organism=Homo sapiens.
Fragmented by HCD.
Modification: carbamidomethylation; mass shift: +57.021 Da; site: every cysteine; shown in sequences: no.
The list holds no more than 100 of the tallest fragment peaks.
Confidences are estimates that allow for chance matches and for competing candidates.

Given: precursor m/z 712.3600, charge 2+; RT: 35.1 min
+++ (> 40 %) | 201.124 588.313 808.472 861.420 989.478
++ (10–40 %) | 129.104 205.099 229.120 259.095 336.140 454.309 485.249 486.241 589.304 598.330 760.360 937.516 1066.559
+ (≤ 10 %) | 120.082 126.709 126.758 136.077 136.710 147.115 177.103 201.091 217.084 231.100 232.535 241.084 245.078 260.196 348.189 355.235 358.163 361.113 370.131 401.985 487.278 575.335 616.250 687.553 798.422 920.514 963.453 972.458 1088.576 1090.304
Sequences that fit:
1) DLEEEPLLHNSK [confident]
Molecular formula: C61H98N16O23; Error: +4.5 ppm; Intensity explained: 52%
Peak annotations: y1 147.115, y3 348.189, y4 485.249, y5 598.330, y7 808.472, y8 937.516, y9 1066.559, b2 229.120, b3 358.163, b5 616.250, y1-H2O 129.104, y10-H2O++ 589.304, a2 201.124, EE-CO internal 231.100, EE-H2O internal 241.084, EE internal 259.095, PLLHN internal 575.335